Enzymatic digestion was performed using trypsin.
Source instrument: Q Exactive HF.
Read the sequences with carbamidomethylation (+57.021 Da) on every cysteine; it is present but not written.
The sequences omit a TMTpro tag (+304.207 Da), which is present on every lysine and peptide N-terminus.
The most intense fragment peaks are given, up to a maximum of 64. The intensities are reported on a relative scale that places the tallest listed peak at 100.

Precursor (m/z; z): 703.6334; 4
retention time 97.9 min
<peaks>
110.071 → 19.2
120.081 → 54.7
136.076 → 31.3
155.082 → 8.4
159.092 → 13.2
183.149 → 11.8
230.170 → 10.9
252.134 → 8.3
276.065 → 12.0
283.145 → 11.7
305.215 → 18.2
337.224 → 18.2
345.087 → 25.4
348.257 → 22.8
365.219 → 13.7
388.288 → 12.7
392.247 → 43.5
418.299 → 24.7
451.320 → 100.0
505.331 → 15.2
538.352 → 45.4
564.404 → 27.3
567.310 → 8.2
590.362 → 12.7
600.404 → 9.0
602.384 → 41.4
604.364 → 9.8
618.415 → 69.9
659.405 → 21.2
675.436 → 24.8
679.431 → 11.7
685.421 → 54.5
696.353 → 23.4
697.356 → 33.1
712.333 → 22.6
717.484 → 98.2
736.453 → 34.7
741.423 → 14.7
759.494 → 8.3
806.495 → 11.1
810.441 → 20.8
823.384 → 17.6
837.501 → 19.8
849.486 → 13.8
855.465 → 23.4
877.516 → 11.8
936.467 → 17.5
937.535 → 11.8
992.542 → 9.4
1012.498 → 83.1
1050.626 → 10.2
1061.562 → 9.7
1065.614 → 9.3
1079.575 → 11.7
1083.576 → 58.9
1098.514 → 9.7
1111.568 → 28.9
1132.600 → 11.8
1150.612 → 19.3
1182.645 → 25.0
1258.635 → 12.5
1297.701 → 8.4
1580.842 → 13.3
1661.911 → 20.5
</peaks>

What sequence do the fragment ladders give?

The precursor at m/z 703.6334, charge 4+, has a neutral mass of 2810.504 Da.

With water plus a proton (19.018) as the starting point, the y ladder from the C-terminus reads:
y1 451.320: +432.302 = K(+304.21)
y2 564.404: +113.084 = L/I
y3 679.431: +115.027 = D
y4 736.453: +57.022 = G
y5 837.501: +101.048 = T
y7 1065.614: +228.113 = a mass that would fit D + L/I, or E + V, or M + P
y9 1297.701: +232.087 = a mass that would fit M + T
y(n) 1661.911: +364.210 = residues left unassigned
Mass difference, last y ion to MH+: 1149.60 = residues left unassigned

b ladder (N-terminus first), start = proton (1.007):
b1 418.299: +417.292 = L/I with the terminal +304.21
b2 505.331: +87.032 = S
b3 618.415: +113.084 = L/I
b4 717.484: +99.069 = V
b5 877.516: +160.032 = C(+57.02)
b6 992.542: +115.026 = D
b7 1079.575: +87.033 = S
b8 1150.612: +71.037 = A

Putting the steps together: LSLVCDSA[364.210][232.087][228.113]TGDLK. This is not a full sequence. L is written for L/I.

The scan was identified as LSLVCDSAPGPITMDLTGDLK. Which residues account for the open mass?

364.210: PGPI, 364.211 by calculation
232.087: TM, 232.088 by calculation
228.113: DL, 228.111 by calculation
Its calculated mass is 2810.505 Da, and the precursor gives 2810.504.

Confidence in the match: 0.99
Assignments:
252.134 PGP internal
305.215 intact tag
365.219 PGPI internal
418.299 b1
451.320 y1
505.331 b2
564.404 y2
600.404 b3-H2O
618.415 b3
679.431 y3
717.484 b4
736.453 y4
837.501 y5
877.516 b5
992.542 b6
1061.562 b7-H2O
1065.614 y7
1079.575 b7
1132.600 b8-H2O
1150.612 b8
1297.701 y9
1661.911 y13